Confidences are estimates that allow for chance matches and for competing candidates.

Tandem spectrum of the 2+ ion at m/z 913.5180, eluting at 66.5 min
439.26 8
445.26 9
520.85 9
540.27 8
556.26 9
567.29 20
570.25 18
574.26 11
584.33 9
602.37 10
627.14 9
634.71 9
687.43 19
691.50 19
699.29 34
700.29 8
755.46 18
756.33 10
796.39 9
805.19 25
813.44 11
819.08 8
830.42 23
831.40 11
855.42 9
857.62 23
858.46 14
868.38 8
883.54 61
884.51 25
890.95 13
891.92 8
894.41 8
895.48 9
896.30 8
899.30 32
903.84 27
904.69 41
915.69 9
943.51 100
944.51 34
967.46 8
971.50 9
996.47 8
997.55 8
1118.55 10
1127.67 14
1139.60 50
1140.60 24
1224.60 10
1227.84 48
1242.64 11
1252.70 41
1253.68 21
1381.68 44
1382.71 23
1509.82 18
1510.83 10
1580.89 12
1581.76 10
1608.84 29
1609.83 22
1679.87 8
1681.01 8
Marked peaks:
445.26	y4
574.26	y5
687.43	y6
883.54	y8
996.47	y9
1127.67	y10
1242.64	y11
584.33	b5
699.29	b6
830.42	b7
943.51	b8
520.85	b9 2+
1139.60	b10
1252.70	b11
1381.68	b12
1509.82	b13
755.46	b13 2+
1608.84	b14
1679.87	b15
567.29	b5-NH3
1580.89	a14
556.26	y5-H2O or a5
813.44	b7-NH3 or y14 2+
904.69	p-H2O 2+
700.29	b6 isotope
831.40	b7 isotope
884.51	y8 isotope
944.51	b8 isotope
1140.60	b10 isotope
1253.68	b11 isotope
1382.71	b12 isotope
1510.83	b13 isotope
1609.83	b14 isotope
1681.01	b15 isotope
Rank 1: ISNIRDMLPVLEQVAK (near certain)
PTMs: none | Formula: C80H140N22O24S | Theoretical neutral mass: 1825.0132 Da | Intensity explained: 66% | Cleavages seen: 11 of 15 | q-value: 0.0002 | Species: Acidithiobacillus caldus

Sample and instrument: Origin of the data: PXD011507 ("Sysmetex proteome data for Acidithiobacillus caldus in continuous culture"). The sample analysed here came from Acidithiobacillus caldus. Reference proteome of the acidophilic sulfur-oxidising bacterium Acidithiobacillus caldus grown axenically in continuous culture, part of a biomining project studying planktonic and biofilm cells of single and mixed acidophile cultures on chalcopyrite. Recorded for this sample: strain: DSM 8584; genome: GCF_000175575.2; setting: axenic continuous culture, 38 °C; medium: Mackintosh basal salt medium with 5 mM potassium tetrathionate, pH 2.0. Digest: trypsin. Instrument: LTQ Orbitrap Elite (fragmentation by CID). Fragments were measured at unit resolution, so match them within 0.5 m/z.